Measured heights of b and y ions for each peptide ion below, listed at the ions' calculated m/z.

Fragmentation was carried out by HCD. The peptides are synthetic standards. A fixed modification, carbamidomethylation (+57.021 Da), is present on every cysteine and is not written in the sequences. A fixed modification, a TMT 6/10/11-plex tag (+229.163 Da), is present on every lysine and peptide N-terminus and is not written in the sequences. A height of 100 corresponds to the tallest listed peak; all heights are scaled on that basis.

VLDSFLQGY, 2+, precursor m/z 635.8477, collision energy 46
182.081[22](y1) 239.103[6](y2) 329.239[32](b1) 442.323[16](b2) 557.350[100](b3)
644.382[77](b4) 791.450[21](b5) 904.534[2](b6)

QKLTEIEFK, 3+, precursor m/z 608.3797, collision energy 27
120.081[3](immonium F) 358.247[30](b2^2) 376.276[32](y1) 414.789[32](b3^2) 465.313[37](b4^2)
523.344[55](y2) 529.834[100](b5^2) 586.376[34](b6^2) 650.897[60](b7^2) 652.387[49](y3)
715.487[4](b2) 724.432[12](b8^2) 733.455[30](y8^2) 765.471[37](y4) 828.571[4](b3)
894.513[22](y5) 929.618[4](b4) 995.561[23](y6) 1058.661[12](b5) 1108.645[11](y7)
1171.745[5](b6) 1300.788[10](b7) 1447.856[1](b8)

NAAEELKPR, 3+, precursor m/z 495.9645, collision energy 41
175.119[100](y1) 272.172[62](y2) 315.218[6](y3^2) 344.213[43](b1) 371.760[49](y4^2)
415.250[68](b2) 436.282[32](y5^2) 486.287[65](b3) 500.803[7](y6^2) 536.322[15](y7^2)
571.840[23](y8^2) 607.861[40](b7^2) 615.330[75](b4) 742.514[13](y4) 744.373[74](b5)
857.457[19](b6) 1000.599[18](y6) 1071.636[21](y7) 1142.673[16](y8)

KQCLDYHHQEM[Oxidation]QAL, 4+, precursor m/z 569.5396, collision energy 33
132.102[37](y1) 203.139[19](y2) 294.218[2](b1^2) 358.247[3](b2^2) 438.262[5](b3^2)
468.588[2](b7^3) 494.804[2](b4^2) 514.275[17](b8^3) 552.318[90](b5^2) 556.961[36](b9^3)
599.975[83](b10^3) 633.849[13](b6^2) 648.987[100](b11^3) 691.673[64](b12^3) 702.379[35](b7^2)
715.352[12](b13^3) 770.908[13](b8^2) 834.938[4](b9^2) 899.459[1](b10^2) 972.977[2](b11^2)
1266.692[1](b6)

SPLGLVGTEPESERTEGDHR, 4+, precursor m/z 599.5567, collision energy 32
175.119[12](y1) 312.178[79](y2) 317.202[7](b1) 438.201[13](y11^3) 484.226[3](y4)
527.339[8](b3) 543.750[5](y9^2) 584.361[82](b4) 608.271[3](y10^2) 656.797[82](y11^2)
697.445[100](b5) 721.319[12](y12^2) 771.843[21](y13^2) 796.513[12](b6) 800.353[95](y14^2)
849.888[16](y15^2) 853.534[4](b7)

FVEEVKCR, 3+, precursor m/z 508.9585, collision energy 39
175.119[73](y1) 335.150[22](y2) 346.707[5](y3^2) 377.239[84](b1) 396.242[35](y4^2)
460.763[26](y5^2) 476.307[70](b2) 525.284[11](y6^2) 574.818[30](y7^2) 595.863[25](b6^2)
605.350[96](b3) 692.407[10](y3) 734.392[100](b4) 791.476[12](y4) 833.461[25](b5)
920.518[14](y5) 1049.561[25](y6) 1148.630[18](y7)

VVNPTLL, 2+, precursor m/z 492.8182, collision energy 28
132.102[5](y1) 245.186[36](y2) 329.239[5](b1) 428.307[12](b2) 443.286[5](y4)
542.350[100](b3) 740.450[69](b5) 853.534[12](b6)

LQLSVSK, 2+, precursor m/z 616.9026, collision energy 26
343.254[100](b1) 376.276[23](y1) 463.308[62](y2) 471.313[80](b2) 562.376[31](y3)
584.397[55](b3) 649.408[92](y4) 671.429[32](b4) 762.492[61](y5) 770.497[31](b5)
857.529[15](b6) 890.551[96](y6)